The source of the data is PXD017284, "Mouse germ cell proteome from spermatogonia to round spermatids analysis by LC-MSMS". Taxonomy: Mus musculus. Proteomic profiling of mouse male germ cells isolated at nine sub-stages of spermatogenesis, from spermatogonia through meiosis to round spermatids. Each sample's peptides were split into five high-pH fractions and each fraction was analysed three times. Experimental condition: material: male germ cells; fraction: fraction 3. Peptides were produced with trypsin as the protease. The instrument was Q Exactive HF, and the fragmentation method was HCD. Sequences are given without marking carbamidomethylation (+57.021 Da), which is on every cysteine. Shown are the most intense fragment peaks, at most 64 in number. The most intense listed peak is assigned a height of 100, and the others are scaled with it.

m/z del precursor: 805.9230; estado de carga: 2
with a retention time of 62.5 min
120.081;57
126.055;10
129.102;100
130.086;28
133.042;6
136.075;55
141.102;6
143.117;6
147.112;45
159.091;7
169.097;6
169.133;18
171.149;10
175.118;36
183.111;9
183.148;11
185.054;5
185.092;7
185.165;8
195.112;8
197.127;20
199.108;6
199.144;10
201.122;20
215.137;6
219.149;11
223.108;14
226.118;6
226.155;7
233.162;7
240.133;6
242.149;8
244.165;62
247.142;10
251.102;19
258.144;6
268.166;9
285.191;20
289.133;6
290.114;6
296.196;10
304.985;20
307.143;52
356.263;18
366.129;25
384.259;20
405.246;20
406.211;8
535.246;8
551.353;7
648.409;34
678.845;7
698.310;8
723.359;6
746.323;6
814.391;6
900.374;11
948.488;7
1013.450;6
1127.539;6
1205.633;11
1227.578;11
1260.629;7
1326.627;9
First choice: KGVVTLLSDYEVCK
Est. probability: 99%
Modifications: only the fixed ones
Formula: C71H119N17O23S
Theoretical neutral mass: 1609.8385 Da
Precursor error: -4.4 ppm
Share of listed intensity explained: 45%
Cleavages seen: 9 of 13
Measured neutral mass: 1609.831 Da
Order taken from the database: K1-V3, T5-L6, S8-D9
Marked peaks:
147.112,y1
307.143,y2
406.211,y3
535.246,y4
698.310,y5
900.374,y7
1013.450,y8
1227.578,y10
285.191,b3
384.259,b4
1205.633,b11
129.102,y1-H2O
130.086,y1-NH3
289.133,y2-H2O
290.114,y2-NH3
169.097,b2-NH3
268.166,b3-NH3
356.263,a4
366.129,internal SDY
133.042,immonium C(cam)
136.075,immonium Y